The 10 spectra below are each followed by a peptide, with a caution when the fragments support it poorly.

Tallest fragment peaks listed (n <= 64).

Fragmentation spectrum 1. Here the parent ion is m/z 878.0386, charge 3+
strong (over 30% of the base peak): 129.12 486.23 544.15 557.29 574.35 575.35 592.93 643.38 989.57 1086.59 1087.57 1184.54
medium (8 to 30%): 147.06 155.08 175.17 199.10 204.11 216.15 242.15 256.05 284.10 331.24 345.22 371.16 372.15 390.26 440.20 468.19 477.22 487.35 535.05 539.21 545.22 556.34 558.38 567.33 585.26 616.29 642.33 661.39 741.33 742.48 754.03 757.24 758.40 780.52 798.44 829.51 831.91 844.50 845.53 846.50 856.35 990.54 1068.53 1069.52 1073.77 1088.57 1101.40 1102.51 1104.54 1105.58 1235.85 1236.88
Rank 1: SKEPSSPGTDDVFTPGSSDS(+79.97)PSSQR
Probability: 85%
Other possibilities: SKEPSSPGTDDVFTPGSS(+79.97)DSPSSQR [5%]
Fragment matches for the first candidate: y1 175.17; b2 216.15; b3 345.22; y6^2 371.16; y3 390.26; y4 477.22; y10^2 or y11-H3PO4^2 544.15; y5-H2O 556.34; y5-NH3 557.29; y5-NH3 M+1 558.38; y5 574.35; y5 M+1 575.35; y11^2 592.93; b6 616.29; y12^2 or y6-H3PO4 643.38; y6 741.33; y7 856.35; y10-H3PO4 989.57; y10-H3PO4 M+1 990.54; y11-H3PO4 1086.59; y11-H3PO4 M+1 1087.57; b11 1101.40; y11 1184.54

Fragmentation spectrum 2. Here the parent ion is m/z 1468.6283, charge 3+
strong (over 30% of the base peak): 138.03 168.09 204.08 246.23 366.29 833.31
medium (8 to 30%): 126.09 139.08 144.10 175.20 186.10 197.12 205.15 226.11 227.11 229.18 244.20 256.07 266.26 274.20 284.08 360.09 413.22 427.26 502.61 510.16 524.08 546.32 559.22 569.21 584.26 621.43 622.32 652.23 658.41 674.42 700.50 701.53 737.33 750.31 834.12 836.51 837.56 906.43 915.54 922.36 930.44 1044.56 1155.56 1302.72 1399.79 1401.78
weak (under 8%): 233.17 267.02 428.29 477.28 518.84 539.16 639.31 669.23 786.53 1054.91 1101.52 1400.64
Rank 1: unassigned

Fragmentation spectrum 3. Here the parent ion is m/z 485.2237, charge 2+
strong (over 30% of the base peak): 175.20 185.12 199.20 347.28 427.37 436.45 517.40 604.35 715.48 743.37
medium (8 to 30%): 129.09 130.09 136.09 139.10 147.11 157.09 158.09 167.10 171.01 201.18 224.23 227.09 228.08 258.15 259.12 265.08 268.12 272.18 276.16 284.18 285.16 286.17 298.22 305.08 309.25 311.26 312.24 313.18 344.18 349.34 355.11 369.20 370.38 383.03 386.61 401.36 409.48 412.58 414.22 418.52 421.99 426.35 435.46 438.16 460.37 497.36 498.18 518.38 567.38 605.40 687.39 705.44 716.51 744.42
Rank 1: LITQS(+79.97)GDR
Probability: 65%
Other possibilities: LIT(+79.97)QSGDR [25%]
Fragment matches for the first candidate: y1 175.20; a2 199.20; b2 227.09; y3 347.28; parent-H3PO4^2 436.45; y6 743.37; y6 M+1 744.42

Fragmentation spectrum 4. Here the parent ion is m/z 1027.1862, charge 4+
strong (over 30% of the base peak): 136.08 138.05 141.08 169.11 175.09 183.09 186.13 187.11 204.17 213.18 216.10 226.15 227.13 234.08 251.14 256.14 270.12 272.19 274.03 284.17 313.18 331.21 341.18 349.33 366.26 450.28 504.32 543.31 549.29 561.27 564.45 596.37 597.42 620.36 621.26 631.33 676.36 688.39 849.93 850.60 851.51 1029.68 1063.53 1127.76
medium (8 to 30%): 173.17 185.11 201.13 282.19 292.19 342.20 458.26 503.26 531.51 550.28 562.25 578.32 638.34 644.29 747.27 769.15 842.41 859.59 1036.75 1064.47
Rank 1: unassigned

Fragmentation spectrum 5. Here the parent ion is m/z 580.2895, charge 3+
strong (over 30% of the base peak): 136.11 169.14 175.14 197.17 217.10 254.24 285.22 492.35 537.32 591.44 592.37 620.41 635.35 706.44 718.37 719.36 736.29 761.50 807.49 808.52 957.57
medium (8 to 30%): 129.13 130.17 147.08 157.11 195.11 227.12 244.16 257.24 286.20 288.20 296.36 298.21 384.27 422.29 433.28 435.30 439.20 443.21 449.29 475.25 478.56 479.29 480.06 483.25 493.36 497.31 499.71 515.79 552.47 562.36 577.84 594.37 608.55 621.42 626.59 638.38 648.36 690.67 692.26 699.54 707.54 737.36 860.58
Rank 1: RPS(+79.97)VDTPVTDVGFLR
Probability: 98%
Fragment matches: a1 129.13; y1-H2O 157.11; y1 175.14; b2 254.24; y2 288.20; y5^2 296.36; b4-H3PO4 422.29; y3 435.30; y4 492.35; y4 M+1 493.36; b5-H3PO4 537.32; y5 591.44; y5 M+1 592.37; b5 635.35; b6-H3PO4 638.38; y6 706.44; y6 M+1 707.54; b6-H2O 718.37; b6-H2O M+1 719.36; b6 736.29; b6 M+1 737.36; y7 807.49; y7 M+1 808.52

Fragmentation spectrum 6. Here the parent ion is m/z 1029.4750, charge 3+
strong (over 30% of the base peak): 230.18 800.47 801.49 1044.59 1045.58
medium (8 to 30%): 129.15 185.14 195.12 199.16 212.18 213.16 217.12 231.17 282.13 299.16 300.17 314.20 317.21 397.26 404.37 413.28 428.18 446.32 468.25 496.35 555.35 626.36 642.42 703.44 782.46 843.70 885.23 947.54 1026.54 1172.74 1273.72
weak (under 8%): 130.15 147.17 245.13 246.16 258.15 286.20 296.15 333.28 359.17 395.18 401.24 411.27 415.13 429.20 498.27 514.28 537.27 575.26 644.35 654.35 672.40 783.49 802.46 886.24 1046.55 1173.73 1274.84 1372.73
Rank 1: TQSESETQESLT(+79.97)PSEVTKPFPPSDASVK
Probability: 90%
Fragment matches: y1-H2O 129.15; y1 147.17; b2-H2O 212.18; b2 230.18; y2 246.16; b3-H2O 299.16; b3-NH3 300.17; b3 317.21; y3 333.28; y4 404.37; b4-H2O 428.18; b4 446.32; b6-H2O 644.35; y7 703.44; y8-H2O 782.46; y8 800.47; y8 M+1 801.49; y16^2 843.70; y17-H3PO4^2 885.23; y9 947.54; y10-H2O 1026.54; y10 1044.59; y10 M+1 1045.58; y11 1172.74; y11 M+1 1173.73; y12 1273.72; y12 M+1 1274.84

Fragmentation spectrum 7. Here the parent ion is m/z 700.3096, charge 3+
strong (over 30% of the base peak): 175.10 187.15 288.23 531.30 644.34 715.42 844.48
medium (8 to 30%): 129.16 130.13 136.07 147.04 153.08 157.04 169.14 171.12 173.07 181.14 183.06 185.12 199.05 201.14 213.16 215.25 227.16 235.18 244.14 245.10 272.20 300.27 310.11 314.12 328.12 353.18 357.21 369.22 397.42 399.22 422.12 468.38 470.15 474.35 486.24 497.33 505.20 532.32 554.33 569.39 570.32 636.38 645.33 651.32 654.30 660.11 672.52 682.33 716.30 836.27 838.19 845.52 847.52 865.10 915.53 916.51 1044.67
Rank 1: ES(+79.97)EASTPTATEAEALGGELR
Probability: 55%
Other possibilities: ESEAST(+79.97)PTATEAEALGGELR [30%]; ESEAS(+79.97)TPTATEAEALGGELR [10%]
Fragment matches for the first candidate: y1 175.10; b2-H3PO4 199.05; y2 288.23; b3-H3PO4 328.12; b4-H3PO4 or y3-H2O 399.22; y4 474.35; b5-H3PO4 486.24; y5 531.30; y5 M+1 532.32; y6 644.34; y6 M+1 645.33; y7 715.42; y7 M+1 716.30; y8 844.48; y8 M+1 845.52; y9 915.53; y9 M+1 916.51; y10 1044.67

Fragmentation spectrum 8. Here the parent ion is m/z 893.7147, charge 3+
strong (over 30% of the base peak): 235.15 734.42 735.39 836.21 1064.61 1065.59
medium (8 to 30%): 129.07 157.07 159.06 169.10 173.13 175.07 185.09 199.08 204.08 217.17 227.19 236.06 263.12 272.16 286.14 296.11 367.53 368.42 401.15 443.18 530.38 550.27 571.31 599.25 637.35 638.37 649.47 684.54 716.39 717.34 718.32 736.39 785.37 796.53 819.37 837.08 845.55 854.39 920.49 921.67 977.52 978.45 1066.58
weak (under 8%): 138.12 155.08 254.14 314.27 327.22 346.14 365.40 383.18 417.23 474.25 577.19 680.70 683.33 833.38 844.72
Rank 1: unidentified

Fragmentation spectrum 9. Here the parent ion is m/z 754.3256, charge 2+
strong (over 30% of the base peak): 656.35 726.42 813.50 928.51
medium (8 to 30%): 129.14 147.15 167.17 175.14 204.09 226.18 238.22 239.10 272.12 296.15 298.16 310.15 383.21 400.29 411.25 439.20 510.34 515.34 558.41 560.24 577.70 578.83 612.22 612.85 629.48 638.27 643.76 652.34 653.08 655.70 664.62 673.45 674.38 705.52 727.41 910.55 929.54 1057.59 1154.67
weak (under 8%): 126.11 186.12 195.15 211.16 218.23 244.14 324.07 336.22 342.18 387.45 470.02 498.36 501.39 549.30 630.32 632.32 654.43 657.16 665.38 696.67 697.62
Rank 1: VSS(+79.97)PEDSPAGTPQR
Probability: 90%
Other possibilities: VS(+79.97)SPEDSPAGTPQR [5%]
Fragment matches for the first candidate: y1 175.14; b3-H2O 336.22; y3-NH3 383.21; y3 400.29; y4 501.39; y5 558.41; y6 629.48; parent-H3PO4^2 705.52; y7 726.42; y7 M+1 727.41; y8 813.50; y9-H2O 910.55; y9 928.51; y9 M+1 929.54; y10 1057.59; y11 1154.67

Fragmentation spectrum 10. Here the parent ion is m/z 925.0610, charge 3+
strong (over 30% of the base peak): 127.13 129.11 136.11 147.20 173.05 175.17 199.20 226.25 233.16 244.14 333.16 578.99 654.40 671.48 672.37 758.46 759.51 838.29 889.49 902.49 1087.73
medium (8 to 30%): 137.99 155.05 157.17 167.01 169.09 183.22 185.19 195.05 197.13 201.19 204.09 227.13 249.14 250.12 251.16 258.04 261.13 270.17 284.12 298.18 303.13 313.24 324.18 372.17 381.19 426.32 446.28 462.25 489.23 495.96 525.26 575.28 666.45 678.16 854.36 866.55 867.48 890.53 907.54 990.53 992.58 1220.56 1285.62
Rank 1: not identified

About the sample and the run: Organism of origin: Mus musculus. Spectrometer: Orbitrap Fusion Lumos. Fragment tolerance: 0.5 m/z.